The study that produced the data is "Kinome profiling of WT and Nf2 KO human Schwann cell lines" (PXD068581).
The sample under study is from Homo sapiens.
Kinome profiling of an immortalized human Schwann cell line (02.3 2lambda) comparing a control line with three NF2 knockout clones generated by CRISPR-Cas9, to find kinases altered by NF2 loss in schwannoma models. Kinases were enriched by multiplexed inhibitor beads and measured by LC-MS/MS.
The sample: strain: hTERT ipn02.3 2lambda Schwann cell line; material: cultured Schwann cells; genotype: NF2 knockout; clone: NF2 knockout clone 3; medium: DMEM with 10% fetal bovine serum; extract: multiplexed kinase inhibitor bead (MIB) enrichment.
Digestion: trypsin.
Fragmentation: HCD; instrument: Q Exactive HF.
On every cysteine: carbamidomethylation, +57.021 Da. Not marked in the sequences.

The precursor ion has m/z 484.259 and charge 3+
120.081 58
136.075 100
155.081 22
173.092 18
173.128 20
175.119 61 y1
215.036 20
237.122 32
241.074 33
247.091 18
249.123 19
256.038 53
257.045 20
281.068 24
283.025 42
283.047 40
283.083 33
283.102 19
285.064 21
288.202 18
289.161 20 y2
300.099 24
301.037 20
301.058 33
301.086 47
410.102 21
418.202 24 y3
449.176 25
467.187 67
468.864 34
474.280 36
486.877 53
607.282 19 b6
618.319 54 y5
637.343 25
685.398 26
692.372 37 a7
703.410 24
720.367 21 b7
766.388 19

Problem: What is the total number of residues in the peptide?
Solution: Length: 13 residues.

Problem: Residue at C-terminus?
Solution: Arginine (R)

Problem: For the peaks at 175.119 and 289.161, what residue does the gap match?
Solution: The gap comes to 114.042. The residue that fits is asparagine (N), residue mass 114.043.

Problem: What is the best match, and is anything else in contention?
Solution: VSAHPDILSLENR
Confidence: confident

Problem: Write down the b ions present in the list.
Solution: b6 and b7.

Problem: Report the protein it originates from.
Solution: Telomerase protein component 1 (TEP1, Q99973), residues 8 to 20.

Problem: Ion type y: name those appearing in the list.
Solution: y1, y2, y3 and y5.